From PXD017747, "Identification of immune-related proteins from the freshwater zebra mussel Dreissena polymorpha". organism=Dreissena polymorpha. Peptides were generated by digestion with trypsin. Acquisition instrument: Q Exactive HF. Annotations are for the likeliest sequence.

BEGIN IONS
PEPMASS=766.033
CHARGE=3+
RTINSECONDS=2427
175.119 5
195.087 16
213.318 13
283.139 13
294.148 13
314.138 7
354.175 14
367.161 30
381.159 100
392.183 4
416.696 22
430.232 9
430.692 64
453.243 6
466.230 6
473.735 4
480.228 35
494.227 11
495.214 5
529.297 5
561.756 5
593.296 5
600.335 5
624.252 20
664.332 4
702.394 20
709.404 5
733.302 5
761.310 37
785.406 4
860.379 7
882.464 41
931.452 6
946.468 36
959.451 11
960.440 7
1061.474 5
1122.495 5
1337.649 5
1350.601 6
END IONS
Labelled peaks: 294.15: y2 +M(+15.99)K, 494.23: y4 +AE, 593.30: y5 +V, 664.33: y6 +A, 946.47: y9 +PGQ, 473.74: y9++, 1337.65: y12 +YID, 195.09: b2 +HG, 495.21: b4 +HY, 624.25: b5 +E, 761.31: b6 +H, 381.16: b6++, 860.38: b7 +V, 430.69: b7++, 959.45: b8 +V, 480.23: b8++, 561.76: b9++ +Y, 430.23: y4-CH4SO, 529.30: y5-CH4SO, 600.34: y6-CH4SO, 416.70: y8-NH3++, 882.46: y9-CH4SO, 314.14: b3-H2O, 931.45: a8, 283.14: int(PGQ), 354.18: int(PGQA), 392.18: int(YID), 453.24: int(PGQAV)
Interpretation: HGHYEHVVYIDPGQAVAEM(+15.99)K (almost certain)
Mods: oxidation on M19 | Share of listed intensity explained: 82% | Protein: Uncharacterized protein (DPMN_117771, A0A9D4JPL9) | Protein positions: 150-169 | Protein's organism: Dreissena polymorpha